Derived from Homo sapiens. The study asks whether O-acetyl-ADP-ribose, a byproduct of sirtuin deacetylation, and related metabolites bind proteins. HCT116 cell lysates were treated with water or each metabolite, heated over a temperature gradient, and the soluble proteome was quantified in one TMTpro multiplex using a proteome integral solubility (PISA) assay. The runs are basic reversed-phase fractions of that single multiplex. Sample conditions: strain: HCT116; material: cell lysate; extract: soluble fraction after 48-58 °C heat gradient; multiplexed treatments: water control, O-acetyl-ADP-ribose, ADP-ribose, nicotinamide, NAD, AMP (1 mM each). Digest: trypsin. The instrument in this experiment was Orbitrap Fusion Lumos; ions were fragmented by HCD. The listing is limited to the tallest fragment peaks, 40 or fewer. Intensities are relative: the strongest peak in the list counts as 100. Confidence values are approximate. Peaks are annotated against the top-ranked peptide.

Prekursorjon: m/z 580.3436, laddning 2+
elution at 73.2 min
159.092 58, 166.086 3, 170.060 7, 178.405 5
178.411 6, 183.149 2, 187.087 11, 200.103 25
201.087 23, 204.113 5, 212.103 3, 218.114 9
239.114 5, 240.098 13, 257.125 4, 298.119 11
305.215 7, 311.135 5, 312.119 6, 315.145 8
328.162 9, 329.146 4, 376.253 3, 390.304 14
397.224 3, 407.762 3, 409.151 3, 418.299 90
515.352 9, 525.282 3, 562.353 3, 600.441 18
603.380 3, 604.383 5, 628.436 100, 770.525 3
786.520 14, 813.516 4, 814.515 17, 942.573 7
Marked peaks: y2 218.114; b1 418.299; b2 515.352; b3 628.436; b4 814.515; b5 942.573; y2-H2O 200.103; y2-NH3 201.087; y3-H2O 328.162; y3-NH3 329.146; a1 390.304; a3 600.441; a4 786.520; QQ internal 257.125; WQ internal 315.145; PLW internal 397.224; PLWQ internal 525.282; immonium W 159.092; whole tag 305.215
Leading candidate: (tmtpro)-LPLWQQA
Posterior probability: 95%
PTMs: a TMTpro tag on the N-terminus | Formula: C49[13C]7H87N11[15N]2O13 | Error: +0.4 ppm | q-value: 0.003 | Source protein: BAR/IMD domain-containing adapter protein 2 (BAIAP2, Q9UQB8) | Location: 223-229 | Neutral mass: 1158.673 Da | Specificity: one end was not made by the enzyme